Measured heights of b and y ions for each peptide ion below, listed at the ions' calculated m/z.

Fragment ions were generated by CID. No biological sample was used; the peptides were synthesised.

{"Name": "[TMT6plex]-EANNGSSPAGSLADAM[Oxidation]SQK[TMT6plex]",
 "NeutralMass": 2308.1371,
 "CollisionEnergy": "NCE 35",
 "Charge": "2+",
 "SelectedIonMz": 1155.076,
 "peakList": [[359.21, 6, "b1+"], [376.28, 9, "y1+"], [430.25, 5, "b2+"], [504.33, 3, "y2+"], [544.29, 4, "b3+"], [591.37, 12, "y3+"], [658.34, 11, "b4+"], [710.87, 2, "y12++"], [715.36, 7, "b5+"], [738.40, 2, "y4+"], [797.90, 2, "y14++"], [802.39, 15, "b6+"], [809.44, 42, "y5+"], [826.41, 1, "y15++"], [889.42, 36, "b7+"], [924.47, 11, "y6+"], [975.97, 1, "y18++"], [986.47, 1, "b8+"], [995.50, 10, "y7+"], [1057.51, 20, "b9+"], [1108.59, 10, "y8+"], [1114.53, 100, "b10+"], [1195.62, 2, "y9+"], [1201.56, 9, "b11+"], [1252.64, 13, "y10+"], [1314.65, 6, "b12+"], [1323.68, 2, "y11+"], [1385.69, 11, "b13+"], [1420.73, 30, "y12+"], [1500.71, 72, "b14+"], [1507.76, 9, "y13+"], [1571.75, 8, "b15+"], [1594.79, 5, "y14+"], [1651.82, 6, "y15+"], [1718.79, 4, "b16+"], [1765.86, 3, "y16+"], [1805.82, 2, "b17+"], [1879.90, 2, "y17+"], [1933.88, 4, "b18+"], [1950.94, 4, "y18+"]]}

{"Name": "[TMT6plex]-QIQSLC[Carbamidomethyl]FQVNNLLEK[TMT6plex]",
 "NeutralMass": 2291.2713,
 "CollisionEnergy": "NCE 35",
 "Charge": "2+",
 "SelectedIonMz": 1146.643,
 "peakList": [[358.23, 21, "b1+"], [376.28, 23, "y1+"], [471.31, 24, "b2+"], [505.32, 28, "y2+"], [599.37, 39, "b3+"], [618.40, 30, "y3+"], [667.39, 2, "y9++"], [686.40, 36, "b4+"], [731.49, 17, "y4+"], [799.49, 39, "b5+"], [845.53, 22, "y5+"], [959.57, 100, "y6+"], [968.03, 1, "y14++"], [1058.64, 37, "y7+"], [1106.59, 27, "b7+"], [1186.70, 27, "y8+"], [1234.65, 47, "b8+"], [1333.77, 79, "y9+"], [1447.76, 18, "b10+"], [1493.80, 67, "y10+"], [1561.80, 16, "b11+"], [1606.88, 23, "y11+"], [1674.88, 21, "b12+"], [1693.91, 37, "y12+"], [1787.97, 21, "b13+"], [1821.97, 23, "y13+"], [1917.01, 25, "b14+"], [1935.06, 20, "y14+"]]}

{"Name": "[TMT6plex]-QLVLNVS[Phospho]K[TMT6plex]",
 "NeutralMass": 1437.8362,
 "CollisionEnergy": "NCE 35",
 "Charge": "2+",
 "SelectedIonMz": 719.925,
 "peakList": [[358.23, 37, "b1+"], [376.28, 100, "y1+"], [471.31, 44, "b2+"], [484.77, 1, "y6++"], [541.31, 1, "y7++"], [543.27, 22, "y2+"], [570.38, 98, "b3+"], [642.34, 27, "y3+"], [683.47, 66, "b4+"], [756.39, 15, "y4+"], [797.51, 33, "b5+"], [869.47, 35, "y5+"], [896.58, 43, "b6+"], [968.54, 15, "y6+"], [1063.58, 8, "b7+"], [1081.62, 18, "y7+"]]}

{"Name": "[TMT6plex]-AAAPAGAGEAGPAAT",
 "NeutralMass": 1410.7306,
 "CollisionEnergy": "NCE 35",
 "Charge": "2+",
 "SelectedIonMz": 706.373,
 "peakList": [[359.19, 8, "y4+"], [372.24, 4, "b2+"], [416.21, 10, "y5+"], [443.28, 19, "b3+"], [487.25, 6, "y6+"], [611.37, 100, "b5+"], [673.32, 8, "y8+"], [739.43, 12, "b7+"], [801.37, 4, "y10+"], [925.49, 21, "b9+"], [969.46, 15, "y12+"], [996.53, 33, "b10+"], [1053.55, 31, "b11+"], [1221.64, 2, "b13+"]]}

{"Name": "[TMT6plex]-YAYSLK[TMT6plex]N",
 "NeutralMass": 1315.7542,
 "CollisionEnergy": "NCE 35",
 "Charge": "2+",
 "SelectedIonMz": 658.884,
 "peakList": [[393.23, 26, "b1+"], [464.27, 25, "b2+"], [490.32, 13, "y2+"], [592.86, 100, "b6++"], [603.40, 38, "y3+"], [627.33, 35, "b3+"], [690.43, 18, "y4+"], [714.37, 11, "b4+"], [827.45, 9, "b5+"], [853.50, 22, "y5+"], [924.54, 27, "y6+"]]}